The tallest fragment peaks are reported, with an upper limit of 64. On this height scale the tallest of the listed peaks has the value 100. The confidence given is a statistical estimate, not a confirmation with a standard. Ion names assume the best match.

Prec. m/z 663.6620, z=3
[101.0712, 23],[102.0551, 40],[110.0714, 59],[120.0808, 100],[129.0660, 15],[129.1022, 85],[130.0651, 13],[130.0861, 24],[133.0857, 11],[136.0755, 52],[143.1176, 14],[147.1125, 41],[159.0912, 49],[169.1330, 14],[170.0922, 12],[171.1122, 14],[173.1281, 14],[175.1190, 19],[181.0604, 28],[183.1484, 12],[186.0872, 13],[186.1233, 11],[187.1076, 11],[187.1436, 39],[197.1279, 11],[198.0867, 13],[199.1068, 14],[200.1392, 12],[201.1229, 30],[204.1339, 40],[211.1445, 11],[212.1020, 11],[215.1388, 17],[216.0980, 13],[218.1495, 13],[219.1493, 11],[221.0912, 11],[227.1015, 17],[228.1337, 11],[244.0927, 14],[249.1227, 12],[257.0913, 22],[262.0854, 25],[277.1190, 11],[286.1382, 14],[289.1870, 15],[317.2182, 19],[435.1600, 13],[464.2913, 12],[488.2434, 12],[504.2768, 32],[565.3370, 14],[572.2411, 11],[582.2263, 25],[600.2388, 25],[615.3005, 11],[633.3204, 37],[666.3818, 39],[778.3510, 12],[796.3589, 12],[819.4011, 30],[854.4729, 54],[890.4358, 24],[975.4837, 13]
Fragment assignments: 147.1125 -> y1 +K, 204.1339 -> y2 +G, 317.2182 -> y3 +L, 464.2913 -> y4 +F, 565.3370 -> y5 +T, 666.3818 -> y6 +T, 600.2388 -> b5, 796.3589 -> b7 +PV, 129.1022 -> y1-H2O, 130.0861 -> y1-NH3, 186.1233 -> y2-H2O, 187.1076 -> y2-NH3, 435.1600 -> b4-H2O, 582.2263 -> b5-H2O, 778.3510 -> b7-H2O, 102.0551 -> a1, 110.0714 -> imm H, 120.0808 -> imm F
Candidate sequences:
#1 EGEHFPVNADNLTTFLGK [high]
Mods: none
Formula: C89H133N23O29
Mass error: +0.1 ppm
Taxon: Drosophila melanogaster
Measured neutral mass: 1987.964 Da
Order not shown by the fragments: E1-F5, P6-V7, N8-L12

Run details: The origin of the sample is Drosophila melanogaster. Proteins were cut into peptides with trypsin. MS2 spectra: HCD, acquired on Q Exactive.